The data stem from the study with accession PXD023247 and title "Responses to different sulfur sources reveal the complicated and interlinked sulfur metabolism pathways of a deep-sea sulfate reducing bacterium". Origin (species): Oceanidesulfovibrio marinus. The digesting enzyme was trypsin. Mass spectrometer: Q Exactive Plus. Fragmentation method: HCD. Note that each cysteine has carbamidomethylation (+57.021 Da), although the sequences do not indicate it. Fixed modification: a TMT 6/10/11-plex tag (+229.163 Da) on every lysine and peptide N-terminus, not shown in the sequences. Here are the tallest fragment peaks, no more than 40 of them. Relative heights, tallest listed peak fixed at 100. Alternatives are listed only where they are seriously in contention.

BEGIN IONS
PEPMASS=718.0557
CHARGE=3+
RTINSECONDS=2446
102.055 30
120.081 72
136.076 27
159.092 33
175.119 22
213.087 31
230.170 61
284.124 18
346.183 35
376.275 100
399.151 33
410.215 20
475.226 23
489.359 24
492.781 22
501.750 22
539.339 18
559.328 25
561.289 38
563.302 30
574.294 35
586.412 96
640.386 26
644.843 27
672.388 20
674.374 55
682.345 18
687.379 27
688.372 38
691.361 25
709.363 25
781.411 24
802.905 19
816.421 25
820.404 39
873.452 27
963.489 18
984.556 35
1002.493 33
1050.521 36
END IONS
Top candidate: GITGNM[Oxidation]TFTPEGDPIK
Confidence in the match: probable, 90%
PTMs: oxidation on M6
Monoisotopic mass: 2151.1288 Da
Error: +7.7 ppm
Backbone bonds with an ion: 5 of 15
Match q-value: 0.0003
Order not fixed by the main ion series: G1-N5, M6-T9, P10-D13
Fragment assignments:
m/z 376.275: y1
m/z 586.412: y3
m/z 120.081: F immonium
m/z 230.170: cleaved tag
m/z 1050.521: b8-NH3
m/z 984.556: y7
m/z 399.151: int. PEGD
m/z 102.055: E immonium
m/z 489.359: y2
m/z 492.781: y7²⁺
m/z 672.388: b5
m/z 284.124: int. PEG